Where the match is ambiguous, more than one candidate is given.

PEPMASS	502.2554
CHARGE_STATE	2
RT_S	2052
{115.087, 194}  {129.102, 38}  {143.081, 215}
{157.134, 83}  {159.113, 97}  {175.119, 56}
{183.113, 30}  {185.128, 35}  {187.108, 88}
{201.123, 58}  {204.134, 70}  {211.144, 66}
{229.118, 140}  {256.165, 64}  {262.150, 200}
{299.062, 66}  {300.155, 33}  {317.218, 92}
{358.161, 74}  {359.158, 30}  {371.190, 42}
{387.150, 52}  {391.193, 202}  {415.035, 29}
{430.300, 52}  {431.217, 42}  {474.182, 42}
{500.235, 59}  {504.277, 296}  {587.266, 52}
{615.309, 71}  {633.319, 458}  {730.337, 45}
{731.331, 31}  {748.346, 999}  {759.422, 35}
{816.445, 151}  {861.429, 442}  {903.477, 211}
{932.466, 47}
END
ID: AALN(+0.98)EIESR (99%)
Modified residues: deamidation on N4
Calculated monoisotopic mass: 1002.4982 Da
Intensity explained: 76%
From protein: Syntaxin-11 (STX11, O75558)
Position in protein: 202-210
Organism: Homo sapiens
Assigned peaks: {"a2": 115.087, "b2": 143.081, "int. AL-CO": 157.134, "y1": 175.119, "int. AL": 185.128, "int. LN(+0.98)-CO": 201.123, "int. LN(+0.98)": 229.118, "b3": 256.165, "y2": 262.150, "int. ALN(+0.98)": 300.155, "int. LN(+0.98)E": 358.161, "b4": 371.190, "y3": 391.193, "y7 2+": 431.217, "b5": 500.235, "y4": 504.277, "y5-H2O": 615.309, "y5": 633.319, "y6-H2O": 730.337, "y6": 748.346, "y7": 861.429, "y8": 932.466}

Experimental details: Sample species: Homo sapiens. Cleaved with trypsin. Fragmentation = HCD.